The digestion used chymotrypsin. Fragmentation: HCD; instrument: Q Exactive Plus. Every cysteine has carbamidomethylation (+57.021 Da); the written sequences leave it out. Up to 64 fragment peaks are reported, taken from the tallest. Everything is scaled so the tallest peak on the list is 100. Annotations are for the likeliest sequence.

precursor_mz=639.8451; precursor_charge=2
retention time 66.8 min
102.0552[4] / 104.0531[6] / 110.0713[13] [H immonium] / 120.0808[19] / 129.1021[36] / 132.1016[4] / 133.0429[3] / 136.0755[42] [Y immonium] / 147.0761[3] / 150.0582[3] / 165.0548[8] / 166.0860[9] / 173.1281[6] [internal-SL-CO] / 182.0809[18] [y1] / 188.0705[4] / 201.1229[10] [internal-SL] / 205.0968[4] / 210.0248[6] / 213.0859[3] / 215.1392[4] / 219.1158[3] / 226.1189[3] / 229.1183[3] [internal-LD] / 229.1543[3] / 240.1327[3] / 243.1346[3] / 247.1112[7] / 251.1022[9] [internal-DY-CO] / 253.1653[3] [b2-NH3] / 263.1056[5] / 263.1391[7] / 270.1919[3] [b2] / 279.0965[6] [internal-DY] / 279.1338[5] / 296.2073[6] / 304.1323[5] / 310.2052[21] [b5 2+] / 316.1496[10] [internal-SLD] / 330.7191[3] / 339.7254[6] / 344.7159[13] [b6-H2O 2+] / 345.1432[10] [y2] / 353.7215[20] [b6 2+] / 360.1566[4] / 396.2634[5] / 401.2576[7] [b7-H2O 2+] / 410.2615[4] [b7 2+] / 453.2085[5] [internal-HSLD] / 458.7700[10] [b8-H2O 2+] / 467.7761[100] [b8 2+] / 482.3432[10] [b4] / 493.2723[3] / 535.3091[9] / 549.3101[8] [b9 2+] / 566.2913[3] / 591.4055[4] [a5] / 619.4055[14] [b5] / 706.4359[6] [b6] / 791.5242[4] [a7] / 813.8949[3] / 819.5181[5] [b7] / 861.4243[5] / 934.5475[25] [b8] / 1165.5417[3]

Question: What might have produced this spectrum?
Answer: LRIVHSLDYY
Chance of being right: 99%

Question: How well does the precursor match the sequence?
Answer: From the calculated m/z, 639.8457, an error of -0.9 ppm follows.